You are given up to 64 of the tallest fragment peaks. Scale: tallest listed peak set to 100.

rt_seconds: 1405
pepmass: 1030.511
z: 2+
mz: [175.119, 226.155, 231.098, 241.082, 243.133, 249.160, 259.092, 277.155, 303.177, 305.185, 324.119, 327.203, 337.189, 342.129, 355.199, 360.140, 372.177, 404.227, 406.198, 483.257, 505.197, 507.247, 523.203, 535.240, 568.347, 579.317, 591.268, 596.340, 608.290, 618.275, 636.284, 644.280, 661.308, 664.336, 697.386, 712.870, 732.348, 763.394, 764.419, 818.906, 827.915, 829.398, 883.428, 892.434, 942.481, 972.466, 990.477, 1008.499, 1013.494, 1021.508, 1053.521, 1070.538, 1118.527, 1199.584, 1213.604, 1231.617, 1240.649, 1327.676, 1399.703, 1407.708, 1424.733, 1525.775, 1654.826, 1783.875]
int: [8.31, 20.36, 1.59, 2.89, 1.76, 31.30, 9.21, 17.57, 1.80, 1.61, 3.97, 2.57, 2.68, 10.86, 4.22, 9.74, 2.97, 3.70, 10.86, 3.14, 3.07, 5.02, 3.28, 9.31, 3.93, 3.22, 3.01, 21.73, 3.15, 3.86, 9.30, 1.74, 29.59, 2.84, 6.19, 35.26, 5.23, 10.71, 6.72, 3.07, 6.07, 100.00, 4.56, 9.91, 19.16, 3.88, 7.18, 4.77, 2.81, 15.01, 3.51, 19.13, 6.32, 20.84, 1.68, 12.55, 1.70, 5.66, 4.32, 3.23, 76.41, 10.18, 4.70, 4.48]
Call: YIEETPKEQLPAPC[+57.0215]TGAR, almost certain, 99%
PTMs: carbamidomethylation on C14 | Elemental formula: C89H142N24O30S | Calculated monoisotopic mass: 2059.0044 Da | Matched intensity: 93% | Bonds covered: 14 of 17 | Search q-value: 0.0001 | Protein's organism: Myxococcus xanthus | Observed mass: 2059.007 Da | Residues the ladder does not order: Y1-I2, P13-C14, G16-A17
Peak identities:
y1: 175.119
y3: 303.177
y4: 404.227
y6: 661.308
y7: 732.348
y8: 829.398
y9: 942.481
y10: 1070.538
y11: 1199.584
y12: 1327.676
y12²⁺: 664.336
y13: 1424.733
y13²⁺: 712.870
y14: 1525.775
y14²⁺: 763.394
y15: 1654.826
y15²⁺: 827.915
y16: 1783.875
y16²⁺: 892.434
b2: 277.155
b3: 406.198
b4: 535.240
b5: 636.284
b8: 990.477
b9: 1118.527
b10: 1231.617
b12: 1399.703
y6-NH3: 644.280
y10-NH3: 1053.521
y13-NH3: 1407.708
y15-H2O²⁺: 818.906
y16-H2O²⁺: 883.428
b5-H2O: 618.275
b8-H2O: 972.466
b10-H2O: 1213.604
a2: 249.160
a4: 507.247
a5: 608.290
parent-H2O²⁺: 1021.508
internal PK: 226.155
internal ET: 231.098
internal EE-H2O: 241.082
internal IE: 243.133
internal EE: 259.092
internal TPK: 327.203
internal PKE-H2O: 337.189
internal EET-H2O: 342.129
internal PKE: 355.199
internal EET: 360.140
internal IEE: 372.177
internal PKEQ: 483.257
internal PKEQL: 596.340

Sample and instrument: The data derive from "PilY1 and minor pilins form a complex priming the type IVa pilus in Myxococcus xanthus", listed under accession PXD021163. The biological material was derived from Myxococcus xanthus DK 1622. Sample details: strain: DK1622 derivative. Proteins were cut into peptides with trypsin. For these measurements the instrument was Q Exactive.